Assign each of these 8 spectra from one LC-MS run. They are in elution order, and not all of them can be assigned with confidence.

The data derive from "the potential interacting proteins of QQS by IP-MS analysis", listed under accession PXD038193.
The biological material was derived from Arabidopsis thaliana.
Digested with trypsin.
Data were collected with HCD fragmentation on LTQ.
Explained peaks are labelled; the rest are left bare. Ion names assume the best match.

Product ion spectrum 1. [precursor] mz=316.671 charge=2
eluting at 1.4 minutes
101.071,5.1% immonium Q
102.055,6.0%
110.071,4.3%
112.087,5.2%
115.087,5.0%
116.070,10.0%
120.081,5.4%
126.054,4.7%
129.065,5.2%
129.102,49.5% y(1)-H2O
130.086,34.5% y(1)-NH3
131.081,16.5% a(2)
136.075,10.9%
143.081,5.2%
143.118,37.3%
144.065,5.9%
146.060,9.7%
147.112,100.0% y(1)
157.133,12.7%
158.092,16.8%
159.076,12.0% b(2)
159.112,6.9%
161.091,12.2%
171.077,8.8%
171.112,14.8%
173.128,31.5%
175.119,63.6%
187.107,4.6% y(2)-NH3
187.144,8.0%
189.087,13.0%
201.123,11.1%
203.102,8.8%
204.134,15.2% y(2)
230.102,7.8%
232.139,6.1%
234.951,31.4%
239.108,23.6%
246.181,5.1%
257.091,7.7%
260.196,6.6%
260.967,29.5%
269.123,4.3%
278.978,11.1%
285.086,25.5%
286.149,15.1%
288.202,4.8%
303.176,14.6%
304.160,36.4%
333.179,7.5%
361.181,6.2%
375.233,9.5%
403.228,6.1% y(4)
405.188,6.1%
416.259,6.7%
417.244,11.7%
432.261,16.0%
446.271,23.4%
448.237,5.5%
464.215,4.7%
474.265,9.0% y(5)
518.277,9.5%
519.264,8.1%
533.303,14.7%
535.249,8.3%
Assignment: SAAAQGK, probability 45%

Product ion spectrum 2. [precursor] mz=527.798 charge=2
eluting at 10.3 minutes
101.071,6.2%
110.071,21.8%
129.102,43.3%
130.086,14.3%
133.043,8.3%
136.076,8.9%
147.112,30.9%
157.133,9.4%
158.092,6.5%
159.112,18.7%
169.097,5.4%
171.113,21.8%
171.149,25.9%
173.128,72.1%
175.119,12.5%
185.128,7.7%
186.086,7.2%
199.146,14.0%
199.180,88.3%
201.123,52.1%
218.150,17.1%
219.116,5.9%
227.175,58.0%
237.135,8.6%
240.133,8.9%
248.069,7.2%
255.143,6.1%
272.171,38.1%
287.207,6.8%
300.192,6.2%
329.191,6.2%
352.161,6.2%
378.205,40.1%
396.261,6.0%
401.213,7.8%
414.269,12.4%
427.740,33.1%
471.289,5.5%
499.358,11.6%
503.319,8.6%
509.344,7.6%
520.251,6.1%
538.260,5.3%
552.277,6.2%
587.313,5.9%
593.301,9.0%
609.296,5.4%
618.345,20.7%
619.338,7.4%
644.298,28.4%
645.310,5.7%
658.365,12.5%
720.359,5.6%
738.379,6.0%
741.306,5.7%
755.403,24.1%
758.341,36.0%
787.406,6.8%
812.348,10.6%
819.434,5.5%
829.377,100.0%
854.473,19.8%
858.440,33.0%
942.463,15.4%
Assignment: unassigned
Part of the spectrum fits: ILANGGEEPR/2 at m/z 528.28, with y(1) 175.119, b(2) 227.175, y(2) 272.171, y(3) 401.213, y(6) 644.298, y(7) 758.341, y(8) 829.377, y(9) 942.463

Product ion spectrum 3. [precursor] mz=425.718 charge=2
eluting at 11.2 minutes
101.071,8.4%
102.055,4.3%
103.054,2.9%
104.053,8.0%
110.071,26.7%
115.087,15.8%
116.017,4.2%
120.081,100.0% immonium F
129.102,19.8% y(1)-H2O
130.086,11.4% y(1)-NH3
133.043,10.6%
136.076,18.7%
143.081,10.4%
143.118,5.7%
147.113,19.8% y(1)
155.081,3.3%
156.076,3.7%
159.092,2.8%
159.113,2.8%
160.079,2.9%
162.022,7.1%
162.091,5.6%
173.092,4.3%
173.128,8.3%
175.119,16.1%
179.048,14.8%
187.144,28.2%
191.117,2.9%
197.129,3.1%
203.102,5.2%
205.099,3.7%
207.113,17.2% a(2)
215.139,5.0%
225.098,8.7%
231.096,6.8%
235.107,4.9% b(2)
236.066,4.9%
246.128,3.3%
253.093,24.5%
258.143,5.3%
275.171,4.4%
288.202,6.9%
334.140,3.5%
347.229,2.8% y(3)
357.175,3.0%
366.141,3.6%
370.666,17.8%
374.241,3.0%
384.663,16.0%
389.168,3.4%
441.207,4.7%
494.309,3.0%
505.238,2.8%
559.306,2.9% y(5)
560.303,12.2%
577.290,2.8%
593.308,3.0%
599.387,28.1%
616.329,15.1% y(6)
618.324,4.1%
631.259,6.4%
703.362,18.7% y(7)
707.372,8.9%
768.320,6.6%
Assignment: FSGPDTVK, probability 85%
Modifications: none | Monoisotopic mass: 849.4232 Da | Explained intensity: 33%

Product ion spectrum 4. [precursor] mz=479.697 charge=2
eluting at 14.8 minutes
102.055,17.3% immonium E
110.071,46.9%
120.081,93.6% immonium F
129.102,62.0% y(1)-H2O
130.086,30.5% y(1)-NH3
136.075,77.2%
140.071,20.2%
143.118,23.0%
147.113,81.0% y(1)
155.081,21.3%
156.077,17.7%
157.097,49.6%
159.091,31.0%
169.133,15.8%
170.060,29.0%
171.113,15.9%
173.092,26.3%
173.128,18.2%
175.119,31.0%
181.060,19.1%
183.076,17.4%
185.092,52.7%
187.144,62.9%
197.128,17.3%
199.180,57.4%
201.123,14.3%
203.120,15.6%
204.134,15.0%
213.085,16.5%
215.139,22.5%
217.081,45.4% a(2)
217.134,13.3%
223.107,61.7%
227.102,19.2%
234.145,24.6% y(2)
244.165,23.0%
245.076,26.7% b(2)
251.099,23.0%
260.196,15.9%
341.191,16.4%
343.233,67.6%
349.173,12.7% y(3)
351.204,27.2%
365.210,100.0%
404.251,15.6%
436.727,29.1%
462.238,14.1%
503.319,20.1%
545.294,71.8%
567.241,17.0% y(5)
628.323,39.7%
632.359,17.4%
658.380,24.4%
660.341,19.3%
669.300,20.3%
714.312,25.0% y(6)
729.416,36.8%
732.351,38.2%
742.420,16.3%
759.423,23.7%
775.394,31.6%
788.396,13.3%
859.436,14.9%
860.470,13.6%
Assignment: DEFSMDSK, probability 80%

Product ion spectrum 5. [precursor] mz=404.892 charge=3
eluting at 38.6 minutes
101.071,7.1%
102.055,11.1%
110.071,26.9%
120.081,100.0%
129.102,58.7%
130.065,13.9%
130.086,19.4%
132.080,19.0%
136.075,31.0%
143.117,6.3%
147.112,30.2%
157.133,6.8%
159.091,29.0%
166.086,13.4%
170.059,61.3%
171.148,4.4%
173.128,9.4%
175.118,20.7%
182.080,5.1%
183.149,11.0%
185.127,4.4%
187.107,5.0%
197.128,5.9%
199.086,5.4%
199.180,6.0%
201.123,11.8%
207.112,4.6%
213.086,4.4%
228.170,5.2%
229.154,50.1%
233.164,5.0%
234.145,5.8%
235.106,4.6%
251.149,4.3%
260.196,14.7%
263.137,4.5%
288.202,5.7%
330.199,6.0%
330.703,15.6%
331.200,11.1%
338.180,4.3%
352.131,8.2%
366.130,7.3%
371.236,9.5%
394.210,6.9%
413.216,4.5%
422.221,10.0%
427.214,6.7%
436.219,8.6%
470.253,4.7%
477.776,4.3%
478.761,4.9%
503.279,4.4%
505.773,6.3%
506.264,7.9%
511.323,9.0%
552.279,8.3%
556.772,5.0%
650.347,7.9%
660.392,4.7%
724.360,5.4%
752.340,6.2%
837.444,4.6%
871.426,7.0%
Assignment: no peptide assigned

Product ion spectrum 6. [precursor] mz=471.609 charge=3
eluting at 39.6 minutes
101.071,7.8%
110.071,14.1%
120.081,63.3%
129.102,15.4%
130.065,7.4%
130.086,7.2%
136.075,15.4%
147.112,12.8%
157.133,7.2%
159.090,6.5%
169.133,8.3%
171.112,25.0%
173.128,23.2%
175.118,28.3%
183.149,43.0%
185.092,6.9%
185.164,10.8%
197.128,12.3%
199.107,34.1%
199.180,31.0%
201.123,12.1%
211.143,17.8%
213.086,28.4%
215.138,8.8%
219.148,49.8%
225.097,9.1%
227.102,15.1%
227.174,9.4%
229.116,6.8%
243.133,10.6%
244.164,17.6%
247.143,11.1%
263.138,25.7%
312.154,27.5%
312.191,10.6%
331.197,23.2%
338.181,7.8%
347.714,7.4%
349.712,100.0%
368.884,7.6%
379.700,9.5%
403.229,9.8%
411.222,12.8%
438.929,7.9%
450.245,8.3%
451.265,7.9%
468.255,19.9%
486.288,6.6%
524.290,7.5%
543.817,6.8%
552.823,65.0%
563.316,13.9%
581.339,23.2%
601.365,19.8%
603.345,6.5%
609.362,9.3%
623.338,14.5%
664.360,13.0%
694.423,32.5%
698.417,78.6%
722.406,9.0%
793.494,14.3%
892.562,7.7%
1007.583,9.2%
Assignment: unassigned

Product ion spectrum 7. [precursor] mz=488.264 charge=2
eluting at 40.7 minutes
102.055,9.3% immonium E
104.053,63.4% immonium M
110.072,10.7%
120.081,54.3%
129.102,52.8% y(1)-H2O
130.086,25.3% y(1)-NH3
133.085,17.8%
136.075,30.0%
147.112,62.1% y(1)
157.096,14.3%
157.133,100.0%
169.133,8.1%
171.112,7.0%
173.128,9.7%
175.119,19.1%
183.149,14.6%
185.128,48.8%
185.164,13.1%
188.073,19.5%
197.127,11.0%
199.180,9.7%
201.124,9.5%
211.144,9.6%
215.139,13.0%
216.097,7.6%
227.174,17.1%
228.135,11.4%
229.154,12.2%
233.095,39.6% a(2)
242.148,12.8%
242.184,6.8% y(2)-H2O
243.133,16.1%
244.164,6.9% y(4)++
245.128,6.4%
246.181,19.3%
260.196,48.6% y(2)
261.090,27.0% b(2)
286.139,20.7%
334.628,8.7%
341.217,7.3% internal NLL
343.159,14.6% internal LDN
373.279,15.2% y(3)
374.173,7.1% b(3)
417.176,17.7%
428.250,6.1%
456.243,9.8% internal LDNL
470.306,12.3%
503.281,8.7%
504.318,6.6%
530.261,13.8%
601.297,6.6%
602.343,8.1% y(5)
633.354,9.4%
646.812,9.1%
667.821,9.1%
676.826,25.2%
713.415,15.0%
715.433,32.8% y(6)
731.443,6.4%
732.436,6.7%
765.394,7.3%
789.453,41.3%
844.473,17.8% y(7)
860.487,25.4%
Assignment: MELDNLLK, probability 98%
Modifications: none | Monoisotopic mass: 974.5107 Da | Explained intensity: 37%

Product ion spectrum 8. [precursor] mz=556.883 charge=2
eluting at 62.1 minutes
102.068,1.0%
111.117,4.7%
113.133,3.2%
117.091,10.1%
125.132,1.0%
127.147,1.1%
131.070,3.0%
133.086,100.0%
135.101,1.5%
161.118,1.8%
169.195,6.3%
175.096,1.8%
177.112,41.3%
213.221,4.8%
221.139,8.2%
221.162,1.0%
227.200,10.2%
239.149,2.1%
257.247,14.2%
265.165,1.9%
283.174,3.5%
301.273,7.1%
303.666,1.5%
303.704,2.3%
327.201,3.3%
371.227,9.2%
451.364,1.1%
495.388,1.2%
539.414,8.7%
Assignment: unassigned